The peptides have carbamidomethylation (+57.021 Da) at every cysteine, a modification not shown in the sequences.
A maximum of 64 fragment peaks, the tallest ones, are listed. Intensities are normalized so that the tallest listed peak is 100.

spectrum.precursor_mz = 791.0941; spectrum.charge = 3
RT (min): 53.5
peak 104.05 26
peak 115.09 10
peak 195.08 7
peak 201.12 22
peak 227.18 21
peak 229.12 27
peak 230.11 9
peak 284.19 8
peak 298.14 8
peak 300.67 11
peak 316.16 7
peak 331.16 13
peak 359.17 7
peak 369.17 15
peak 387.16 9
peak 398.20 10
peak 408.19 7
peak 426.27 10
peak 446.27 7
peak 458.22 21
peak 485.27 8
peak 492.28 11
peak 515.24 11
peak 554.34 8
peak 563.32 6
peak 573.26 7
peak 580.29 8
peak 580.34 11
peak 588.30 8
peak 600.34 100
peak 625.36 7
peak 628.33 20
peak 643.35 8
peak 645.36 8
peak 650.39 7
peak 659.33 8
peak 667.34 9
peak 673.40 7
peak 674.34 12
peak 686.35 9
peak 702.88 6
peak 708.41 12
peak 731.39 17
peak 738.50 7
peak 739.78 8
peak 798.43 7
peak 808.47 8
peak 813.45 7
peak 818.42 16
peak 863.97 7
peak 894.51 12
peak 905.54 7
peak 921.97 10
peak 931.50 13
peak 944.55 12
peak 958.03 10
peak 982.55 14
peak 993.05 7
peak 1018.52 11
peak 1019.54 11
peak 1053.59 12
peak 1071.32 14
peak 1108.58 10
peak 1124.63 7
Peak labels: 600.34: y6, 300.67: y6^2, 731.39: y7, 818.42: y8, 931.50: y9, 1018.52: y10, 993.05: y21^2, 229.12: b2, 316.16: b3, 458.22: b5, 515.24: b6, 628.33: b7, 798.43: b9, 982.55: b11, 1053.59: b12, 1124.63: b13, 686.35: y14-H2O^2, 863.97: y18-NH3^2, 298.14: b3-H2O, 369.17: b4-H2O, 667.34: b8-H2O, 201.12: a2, 227.18: int. LL, 230.11: int. TQ, 284.19: int. IGL, 104.05: imm M
Likeliest peptide: DLSAAGIGLLAAATQSLSMPASLGR
Certainty: 99%
Not ruled out: none found
Chemical formula: C101H175N29O34S
Monoisotopic mass: 2370.2577 Da
Mass error: +1.2 ppm
Intensity explained: 56%
Organism: Homo sapiens
Order not shown by the fragments: D1-L2, G8-L9, L10-A11, T14-Q15, P20-R25

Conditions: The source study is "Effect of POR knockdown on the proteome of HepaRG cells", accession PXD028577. The sample is from Homo sapiens. Experimental condition: strain: HepaRG; material: differentiated HepaRG cells. Proteins were cut into peptides with trypsin. Which instrument? 6550 iFunnel Q-TOF LC/MS.